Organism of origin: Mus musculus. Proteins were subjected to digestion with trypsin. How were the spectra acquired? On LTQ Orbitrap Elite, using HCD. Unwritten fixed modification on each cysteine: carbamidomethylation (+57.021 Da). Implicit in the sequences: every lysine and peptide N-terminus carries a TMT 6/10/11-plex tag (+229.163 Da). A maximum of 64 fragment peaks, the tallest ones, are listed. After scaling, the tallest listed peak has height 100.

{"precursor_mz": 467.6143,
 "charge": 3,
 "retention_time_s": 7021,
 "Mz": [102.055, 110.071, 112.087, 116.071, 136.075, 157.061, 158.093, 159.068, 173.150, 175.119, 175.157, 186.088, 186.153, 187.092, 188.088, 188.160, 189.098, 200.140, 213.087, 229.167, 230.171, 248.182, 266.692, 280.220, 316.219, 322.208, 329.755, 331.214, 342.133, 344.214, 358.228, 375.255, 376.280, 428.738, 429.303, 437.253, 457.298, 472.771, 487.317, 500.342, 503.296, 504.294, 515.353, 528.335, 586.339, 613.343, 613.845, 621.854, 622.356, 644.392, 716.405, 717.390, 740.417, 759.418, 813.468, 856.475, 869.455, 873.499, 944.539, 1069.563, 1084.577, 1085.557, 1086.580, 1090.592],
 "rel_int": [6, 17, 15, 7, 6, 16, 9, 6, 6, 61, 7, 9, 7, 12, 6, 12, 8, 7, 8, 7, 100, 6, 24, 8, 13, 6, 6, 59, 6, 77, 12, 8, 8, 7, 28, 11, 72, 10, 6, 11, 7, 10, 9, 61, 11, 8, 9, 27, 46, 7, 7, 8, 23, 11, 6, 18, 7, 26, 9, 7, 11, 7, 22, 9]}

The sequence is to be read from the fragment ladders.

The precursor is at m/z 467.6143, its charge is 3+, and its neutral mass is 1399.821 Da.

y ladder, starting at 19.018 for water plus a proton, read from the C-terminus:
y1 175.119: +156.101 = R
y? 873.499: +698.380 = an unresolved gap
y? 944.539: +71.040 = A
Between the last y ion and the whole peptide (MH+): 456.29 = a gap consistent with A + R, or L/I + N, or Q + V, after taking off the terminal +229.16

Here is the b series, read from the N-terminus and starting from a proton (1.007):
b1 344.214: +343.207 = N with the terminal +229.16
b2 457.298: +113.084 = L/I
b3 528.335: +71.037 = A
b5 740.417: +212.082 = a gap consistent with D + P
b6 869.455: +129.038 = E
Last b ion to whole peptide (MH+, less water): 513.36 = a gap consistent with K(+229.16) + R

Joining the ladders at b 869.455 and y 175.119: 357.26 = K(+229.16)

Partial sequence: NLA{212.082}EKR. Mass does not tell L from I, so L stands for either.

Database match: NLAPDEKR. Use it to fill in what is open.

Gap 212.082 -> PD (212.080)
The peptide's calculated mass is 1399.819 Da.

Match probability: 99%
Fragment annotation: E immonium = 102.055, R-NH3 immonium = 112.087, y1-NH3 = 158.093, y1 = 175.119, internal PD = 213.087, cleaved tag = 230.171, y2 2+ = 266.692, a1 = 316.219, y3-H2O 2+ = 322.208, y3 2+ = 331.214, internal PDE = 342.133, b1 = 344.214, y5-NH3 2+ = 428.738, a2 = 429.303, y5 2+ = 437.253, b2 = 457.298, y6 2+ = 472.771, a3 = 500.342, y2-NH3 = 515.353, b3 = 528.335, y3-NH3 = 644.392, b5 = 740.417, y4-NH3 = 759.418, y5-NH3 = 856.475, b6 = 869.455, y5 = 873.499, y6 = 944.539